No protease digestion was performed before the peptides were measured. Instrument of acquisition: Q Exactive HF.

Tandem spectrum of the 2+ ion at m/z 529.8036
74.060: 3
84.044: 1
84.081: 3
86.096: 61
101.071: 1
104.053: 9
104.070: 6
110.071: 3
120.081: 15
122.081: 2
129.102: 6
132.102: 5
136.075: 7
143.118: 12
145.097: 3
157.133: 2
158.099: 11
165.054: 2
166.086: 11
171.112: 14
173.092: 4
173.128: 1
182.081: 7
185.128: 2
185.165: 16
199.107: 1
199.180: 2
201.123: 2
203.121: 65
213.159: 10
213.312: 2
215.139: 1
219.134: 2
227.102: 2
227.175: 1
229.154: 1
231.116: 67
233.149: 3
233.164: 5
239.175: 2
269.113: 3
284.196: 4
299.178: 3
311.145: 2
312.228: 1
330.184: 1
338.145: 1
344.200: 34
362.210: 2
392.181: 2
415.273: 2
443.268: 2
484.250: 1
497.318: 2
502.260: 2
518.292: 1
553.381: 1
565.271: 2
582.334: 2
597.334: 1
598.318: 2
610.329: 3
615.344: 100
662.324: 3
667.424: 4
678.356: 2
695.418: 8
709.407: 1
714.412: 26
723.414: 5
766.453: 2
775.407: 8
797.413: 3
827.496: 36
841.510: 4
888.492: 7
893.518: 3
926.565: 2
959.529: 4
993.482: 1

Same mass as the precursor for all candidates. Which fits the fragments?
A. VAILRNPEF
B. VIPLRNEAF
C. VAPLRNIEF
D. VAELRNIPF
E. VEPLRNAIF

It is A, VAILRNPEF.

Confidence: almost certain, 99%
Interpreted peaks:
* 166.086 = y1
* 392.181 = y3
* 662.324 = y5
* 775.407 = y6
* 888.492 = y7
* 959.529 = y8
* 171.112 = b2
* 284.196 = b3
* 553.381 = b5
* 667.424 = b6
* 893.518 = b8
* 143.118 = a2
* 497.318 = internal-ILRN
* 84.044 = Imm-E-H2O
* 86.096 = Imm-L/I
* 120.081 = Imm-F